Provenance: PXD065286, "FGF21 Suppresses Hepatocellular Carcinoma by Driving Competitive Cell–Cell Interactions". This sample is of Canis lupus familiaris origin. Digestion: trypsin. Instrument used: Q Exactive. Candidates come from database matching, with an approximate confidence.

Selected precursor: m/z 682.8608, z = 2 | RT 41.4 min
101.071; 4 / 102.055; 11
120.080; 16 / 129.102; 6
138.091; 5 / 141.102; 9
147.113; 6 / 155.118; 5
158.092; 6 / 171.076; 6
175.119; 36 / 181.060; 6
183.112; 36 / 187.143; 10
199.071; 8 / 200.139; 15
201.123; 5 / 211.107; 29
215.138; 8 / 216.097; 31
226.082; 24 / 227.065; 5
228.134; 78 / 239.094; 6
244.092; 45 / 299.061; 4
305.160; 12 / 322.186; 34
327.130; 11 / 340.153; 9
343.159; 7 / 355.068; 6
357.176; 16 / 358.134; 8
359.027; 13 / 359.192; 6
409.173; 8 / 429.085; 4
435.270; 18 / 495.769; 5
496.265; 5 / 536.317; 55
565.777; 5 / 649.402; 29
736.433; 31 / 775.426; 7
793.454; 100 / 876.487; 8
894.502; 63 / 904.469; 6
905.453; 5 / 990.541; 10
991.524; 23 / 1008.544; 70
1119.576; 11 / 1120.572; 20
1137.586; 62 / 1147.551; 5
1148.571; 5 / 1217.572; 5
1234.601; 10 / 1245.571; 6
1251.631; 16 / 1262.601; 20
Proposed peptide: INENTGSITIFR [0.99]
PTMs: none | Elemental formula: C59H97N17O20 | Share of listed intensity explained: 82% | Cleavages seen: 11 of 11 | Measured neutral mass: 1363.707 Da
Assignments: 102.055 (immonium E), 120.080 (immonium F), 158.092 (y1-NH3), 175.119 (y1), 183.112 (int SI-H2O), 187.143 (int IT-CO), 200.139 (a2), 201.123 (int SI), 211.107 (b2-NH3), 215.138 (int IT), 216.097 (int NT), 226.082 (int NE-H2O), 228.134 (b2), 244.092 (int NE), 305.160 (y2-NH3), 322.186 (y2), 340.153 (b3-NH3), 357.176 (b3), 358.134 (int NEN), 359.192 (int TGSI), 435.270 (y3), 495.769 (y9-H2O^2), 496.265 (y9-NH3^2), 536.317 (y4), 649.402 (y5), 736.433 (y6), 793.454 (y7), 876.487 (y8-H2O), 894.502 (y8), 990.541 (y9-H2O), 991.524 (y9-NH3), 1008.544 (y9), 1119.576 (y10-H2O), 1137.586 (y10), 1234.601 (y11-NH3), 1251.631 (y11)